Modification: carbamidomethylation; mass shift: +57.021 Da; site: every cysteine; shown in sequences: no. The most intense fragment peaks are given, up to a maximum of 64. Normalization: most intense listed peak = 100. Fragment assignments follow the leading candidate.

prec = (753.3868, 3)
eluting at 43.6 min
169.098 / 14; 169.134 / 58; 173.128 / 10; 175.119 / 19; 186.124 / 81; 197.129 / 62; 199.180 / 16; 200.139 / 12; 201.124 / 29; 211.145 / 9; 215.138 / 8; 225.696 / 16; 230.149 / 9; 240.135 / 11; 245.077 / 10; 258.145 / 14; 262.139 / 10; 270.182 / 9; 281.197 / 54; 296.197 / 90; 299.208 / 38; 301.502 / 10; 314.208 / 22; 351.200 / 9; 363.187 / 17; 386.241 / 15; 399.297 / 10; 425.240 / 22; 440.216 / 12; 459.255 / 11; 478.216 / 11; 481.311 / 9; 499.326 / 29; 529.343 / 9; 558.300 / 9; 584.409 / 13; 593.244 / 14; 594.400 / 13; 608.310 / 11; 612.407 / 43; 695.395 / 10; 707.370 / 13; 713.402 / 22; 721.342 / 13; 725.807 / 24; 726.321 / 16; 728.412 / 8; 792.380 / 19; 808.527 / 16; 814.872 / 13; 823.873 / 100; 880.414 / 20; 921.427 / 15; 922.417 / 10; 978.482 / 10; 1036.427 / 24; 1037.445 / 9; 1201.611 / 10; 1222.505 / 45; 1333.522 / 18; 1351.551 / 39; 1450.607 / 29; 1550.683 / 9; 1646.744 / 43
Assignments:
b2-NH3	169.10
internal-PV-CO	169.13
internal-LS-CO	173.13
b2	186.12
internal-PV	197.13
internal-AK	200.14
internal-LS	201.12
internal-IP	211.15
internal-ED	245.08
y2	262.14
b3-H2O	281.20
internal-PVV	296.20
b3	299.21
internal-LSL	314.21
y3	363.19
b4	386.24
internal-PVVE	425.24
y4	478.22
b5-H2O	481.31
b5	499.33
a6	584.41
y5	593.24
b6-H2O	594.40
b6	612.41
y6	721.34
y13 2+	725.81
y7	792.38
b8	808.53
y15-H2O 2+	814.87
y15 2+	823.87
y16 2+	880.41
y8	921.43
y9	1036.43
y11	1222.51
y12-H2O	1333.52
y12	1351.55
y13	1450.61
y15	1646.74
Candidate peptides:
1. GKLSLIPVVEGEDEAKDDTDK: 99%
Modified residues: none; Formula: C96H160N24O38; Theoretical neutral mass: 2257.1325 Da; Precursor error: +2.7 ppm; Share of listed intensity explained: 79%; Bond coverage: 16 of 20; Precursor neutral mass: 2257.139 Da

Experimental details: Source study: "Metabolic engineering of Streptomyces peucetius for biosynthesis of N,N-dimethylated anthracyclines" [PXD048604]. The sample comes from Streptomyces peucetius subsp. caesius. The digesting enzyme was trypsin. Tandem mass spectra were obtained on Q Exactive HF by means of HCD fragmentation.